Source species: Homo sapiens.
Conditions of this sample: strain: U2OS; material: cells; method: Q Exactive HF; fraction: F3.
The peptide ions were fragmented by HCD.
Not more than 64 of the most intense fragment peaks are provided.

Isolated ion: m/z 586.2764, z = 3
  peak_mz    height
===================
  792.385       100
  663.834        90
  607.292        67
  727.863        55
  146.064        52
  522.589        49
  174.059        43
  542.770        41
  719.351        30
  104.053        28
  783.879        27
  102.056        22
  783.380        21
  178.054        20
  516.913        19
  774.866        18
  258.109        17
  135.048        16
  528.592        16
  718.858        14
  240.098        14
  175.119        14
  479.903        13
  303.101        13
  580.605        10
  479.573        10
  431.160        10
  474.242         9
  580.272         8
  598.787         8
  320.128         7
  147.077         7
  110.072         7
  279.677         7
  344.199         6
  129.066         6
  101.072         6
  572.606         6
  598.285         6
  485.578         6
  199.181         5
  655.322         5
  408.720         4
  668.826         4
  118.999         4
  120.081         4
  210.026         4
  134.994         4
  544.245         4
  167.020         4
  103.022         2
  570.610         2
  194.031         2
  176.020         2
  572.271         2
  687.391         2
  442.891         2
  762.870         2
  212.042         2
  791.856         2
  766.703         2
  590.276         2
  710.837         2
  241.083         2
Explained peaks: y1 175.119, y4(2+) 279.677, y5 687.391, y5(2+) 344.199, y6(2+) 408.720, y7(2+) 474.242, y8(2+) 542.770, y9(2+) 607.292, y10(2+) 663.834, y10(3+) 442.891, y11(2+) 727.863, y11(3+) 485.578, y12(2+) 792.385, y12(3+) 528.592, b1 174.059, b2 303.101, b3 431.160, b4 544.245, b12(2+) 791.856, y9-H2O(2+) 598.285, y10-NH3(2+) 655.322, y11-H2O(2+) 718.858, y11-NH3(2+) 719.351, y12-H2O(2+) 783.380, a1 146.064, parent-H2O(3+) 580.272, parent-NH3(3+) 580.605, int. EQ-H2O 240.098, int. EQ 258.109, Q immonium 101.072, E immonium 102.056, M immonium 104.053, H immonium 110.072, y9-H2O(2+) isotope 598.787, y12-H2O(2+) isotope 783.879
Potential peptides:
1) (ac)-MEQLEHMEENLRR	near certain, 99%
Mods: acetylation on the N-terminus | Theoretical neutral mass: 1755.8032 Da | Precursor mass error: +2.3 ppm | Taxon: Homo sapiens